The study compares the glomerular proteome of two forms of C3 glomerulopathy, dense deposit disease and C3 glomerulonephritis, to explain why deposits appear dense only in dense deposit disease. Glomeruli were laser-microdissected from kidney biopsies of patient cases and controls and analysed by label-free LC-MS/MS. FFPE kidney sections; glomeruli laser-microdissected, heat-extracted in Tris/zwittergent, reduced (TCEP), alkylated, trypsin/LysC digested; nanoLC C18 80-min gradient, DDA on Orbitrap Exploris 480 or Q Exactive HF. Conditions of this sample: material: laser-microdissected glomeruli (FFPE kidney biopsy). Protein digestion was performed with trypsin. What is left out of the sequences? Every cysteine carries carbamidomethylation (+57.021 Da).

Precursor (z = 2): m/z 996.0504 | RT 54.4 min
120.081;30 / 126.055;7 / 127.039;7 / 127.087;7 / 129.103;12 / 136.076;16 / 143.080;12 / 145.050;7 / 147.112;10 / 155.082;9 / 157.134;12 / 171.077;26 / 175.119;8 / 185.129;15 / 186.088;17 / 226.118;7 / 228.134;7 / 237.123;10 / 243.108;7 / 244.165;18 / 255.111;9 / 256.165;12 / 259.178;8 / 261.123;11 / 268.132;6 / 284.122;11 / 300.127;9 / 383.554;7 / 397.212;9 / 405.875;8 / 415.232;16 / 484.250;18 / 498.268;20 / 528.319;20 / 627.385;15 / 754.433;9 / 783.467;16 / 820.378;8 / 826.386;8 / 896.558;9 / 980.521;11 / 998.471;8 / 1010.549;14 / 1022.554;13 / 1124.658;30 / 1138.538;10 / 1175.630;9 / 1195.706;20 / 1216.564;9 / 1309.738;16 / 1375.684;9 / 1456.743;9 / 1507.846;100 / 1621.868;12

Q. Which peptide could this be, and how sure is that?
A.
* ALGQNPTNAEVLK(fo)VLGNPK (prob. 0.90)

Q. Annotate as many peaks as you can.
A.
1507.846: y14
1124.658: y10
1195.706: y11
528.319: y5
484.250: b5
244.165: y2
186.088: int. GQ
783.467: y7
415.232: y4
1309.738: y12
185.129: b2
627.385: y6
129.103: y1-H2O
256.165: int. K(fo)V
1621.868: y15
157.134: a2
147.112: y1
896.558: y8
300.127: int. GQN
754.433: y14²⁺
243.108: int. QN

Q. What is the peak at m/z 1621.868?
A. Peak m/z 1621.868 -> y15: the last 15 residues (NPTNAEVLKVLGNPK), charge 1+.

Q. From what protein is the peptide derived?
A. Myosin light chain 6B (MYL6B, P14649), residues 95 to 113 (other genes whose proteins hold it: 1).